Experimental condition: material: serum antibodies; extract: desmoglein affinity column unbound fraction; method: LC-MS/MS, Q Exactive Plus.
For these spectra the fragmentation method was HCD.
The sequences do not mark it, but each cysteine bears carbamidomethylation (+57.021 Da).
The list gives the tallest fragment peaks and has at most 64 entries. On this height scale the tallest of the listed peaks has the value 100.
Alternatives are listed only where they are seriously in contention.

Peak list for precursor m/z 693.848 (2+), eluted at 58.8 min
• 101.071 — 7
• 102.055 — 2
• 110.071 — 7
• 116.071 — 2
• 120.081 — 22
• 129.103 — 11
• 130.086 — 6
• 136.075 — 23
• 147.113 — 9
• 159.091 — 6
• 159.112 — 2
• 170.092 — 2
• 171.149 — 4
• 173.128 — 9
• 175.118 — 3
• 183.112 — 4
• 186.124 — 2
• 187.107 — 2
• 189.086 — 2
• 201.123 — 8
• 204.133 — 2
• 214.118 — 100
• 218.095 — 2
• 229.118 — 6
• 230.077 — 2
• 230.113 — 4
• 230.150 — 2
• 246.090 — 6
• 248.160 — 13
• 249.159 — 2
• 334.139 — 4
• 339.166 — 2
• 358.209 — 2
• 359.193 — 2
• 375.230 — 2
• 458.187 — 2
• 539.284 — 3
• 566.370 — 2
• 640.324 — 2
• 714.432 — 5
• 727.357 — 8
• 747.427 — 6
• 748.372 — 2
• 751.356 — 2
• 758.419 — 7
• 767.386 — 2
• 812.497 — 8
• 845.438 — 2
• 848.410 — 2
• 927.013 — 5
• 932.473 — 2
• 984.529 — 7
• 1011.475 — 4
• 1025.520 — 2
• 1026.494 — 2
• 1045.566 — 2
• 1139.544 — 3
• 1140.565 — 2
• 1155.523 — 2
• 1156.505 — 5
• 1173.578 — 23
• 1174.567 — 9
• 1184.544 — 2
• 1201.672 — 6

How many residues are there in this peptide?
Number of residues: 12.

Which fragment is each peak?
y1 (147.113) | y2 (248.160) | y4 (539.284) | y5 (640.324) | y6 (727.357) | y10 (1173.578) | b2 (214.118) | b8 (848.410) | b9 (1011.475) | b10 (1139.544) | y1-H2O (129.103) | y1-NH3 (130.086) | y2-H2O (230.150) | y3-H2O (358.209) | y3-NH3 (359.193) | a2 (186.124) | int LS-CO (173.128) | int LS-H2O (183.112) | int ST (189.086) | int LS (201.123) | int QT (230.113) | int ADF (334.139) | Imm-Q (101.071) | Imm-F (120.081) | Imm-Y (136.075)

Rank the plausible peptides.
{"(carb)-GIADFLSTYQTK": "99%"}

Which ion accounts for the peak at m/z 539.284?
m/z 539.284 is due to y4, that is, the last 4 residues (YQTK), charge 1+.